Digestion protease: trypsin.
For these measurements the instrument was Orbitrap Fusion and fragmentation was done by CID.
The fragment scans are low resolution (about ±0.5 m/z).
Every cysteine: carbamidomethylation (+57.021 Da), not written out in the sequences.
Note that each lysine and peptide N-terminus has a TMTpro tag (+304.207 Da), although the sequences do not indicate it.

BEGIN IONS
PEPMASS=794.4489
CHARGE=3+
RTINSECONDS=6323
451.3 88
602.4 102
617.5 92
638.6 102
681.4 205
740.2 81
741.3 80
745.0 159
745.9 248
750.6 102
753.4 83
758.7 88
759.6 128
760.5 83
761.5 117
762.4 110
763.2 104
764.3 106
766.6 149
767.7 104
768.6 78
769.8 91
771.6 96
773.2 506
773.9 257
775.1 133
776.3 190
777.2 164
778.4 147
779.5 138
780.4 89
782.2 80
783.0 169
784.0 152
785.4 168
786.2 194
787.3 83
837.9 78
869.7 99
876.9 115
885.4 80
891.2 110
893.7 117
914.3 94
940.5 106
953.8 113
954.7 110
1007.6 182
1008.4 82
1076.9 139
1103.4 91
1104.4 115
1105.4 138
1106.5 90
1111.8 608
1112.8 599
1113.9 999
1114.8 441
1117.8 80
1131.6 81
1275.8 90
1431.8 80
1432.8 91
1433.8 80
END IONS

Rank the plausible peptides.
1) AQLFENVGSPKPVSSGR: almost certain

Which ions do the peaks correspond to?
ion	m/z
y6+	602.4
b3+	617.5
y10++	638.6
y12++	745.0
b4+	764.3
b6+	1007.6
b6+ isotope	1008.4
b16++	1104.4
y8+	1131.6
y10+	1275.8

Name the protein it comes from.
Rho GTPase-activating protein 42 (ARHGAP42, A6NI28), residues 803 to 819.

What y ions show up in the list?
y6, y8, y10 and y12.

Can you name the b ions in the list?
b3, b4, b6 and b16.

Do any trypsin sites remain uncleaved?
None.